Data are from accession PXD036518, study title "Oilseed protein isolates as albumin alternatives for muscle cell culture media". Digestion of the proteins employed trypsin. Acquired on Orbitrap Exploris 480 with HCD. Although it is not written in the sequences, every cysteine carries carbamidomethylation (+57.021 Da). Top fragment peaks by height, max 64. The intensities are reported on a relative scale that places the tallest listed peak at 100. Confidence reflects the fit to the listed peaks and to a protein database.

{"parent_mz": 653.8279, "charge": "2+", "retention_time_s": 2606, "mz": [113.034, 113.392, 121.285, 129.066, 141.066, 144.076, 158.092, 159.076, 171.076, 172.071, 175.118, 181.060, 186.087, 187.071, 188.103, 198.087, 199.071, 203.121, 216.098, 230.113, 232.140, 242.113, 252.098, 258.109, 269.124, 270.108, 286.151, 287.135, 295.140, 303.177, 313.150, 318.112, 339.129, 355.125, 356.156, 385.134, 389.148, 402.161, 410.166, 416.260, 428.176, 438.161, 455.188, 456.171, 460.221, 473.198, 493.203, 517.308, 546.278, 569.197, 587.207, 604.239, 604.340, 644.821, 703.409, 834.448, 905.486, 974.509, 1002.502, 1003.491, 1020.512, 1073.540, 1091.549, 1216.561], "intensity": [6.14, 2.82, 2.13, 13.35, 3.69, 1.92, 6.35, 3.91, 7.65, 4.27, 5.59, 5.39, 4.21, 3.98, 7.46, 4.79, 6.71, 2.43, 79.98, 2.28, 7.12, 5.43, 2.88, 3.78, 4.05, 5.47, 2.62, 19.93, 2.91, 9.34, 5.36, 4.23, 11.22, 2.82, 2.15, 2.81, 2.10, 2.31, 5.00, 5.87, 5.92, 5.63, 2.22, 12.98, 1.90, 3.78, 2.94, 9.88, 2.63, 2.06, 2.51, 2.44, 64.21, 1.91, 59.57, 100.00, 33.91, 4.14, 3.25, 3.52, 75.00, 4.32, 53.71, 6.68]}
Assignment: TNAN(deam)AMVSTLAGR
Probability correct: 99%
Modified residues: deamidation on N4 | Chemical formula: C52H91N17O20S | Matched intensity: 86% | Cleavages seen: 11 of 12 | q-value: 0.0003 | Order taken from the database: T1-N2
Ions assigned: internal AG 129.066, y1-NH3 158.092, internal AN(deam)-CO 159.076, y1 175.118, internal NA 186.087, internal AN(deam) 187.071, a2 188.103, b2-H2O 198.087, b2-NH3 199.071, b2 216.098, y2 232.140, internal AN(deam)A 258.109, b3-H2O 269.124, b3-NH3 270.108, y3-NH3 286.151, b3 287.135, y3 303.177, internal N(deam)AM 318.112, b4-NH3 385.134, internal AN(deam)AM 389.148, b4 402.161, y4 416.260, b5-H2O 455.188, b5-NH3 456.171, b5 473.198, y5 517.308, y11++ 546.278, b6-NH3 587.207, b6 604.239, y6 604.340, prec-H2O++ 644.821, y7 703.409, y8 834.448, y9 905.486, y10-H2O 1002.502, y10-NH3 1003.491, y10 1020.512, y11-H2O 1073.540, y11 1091.549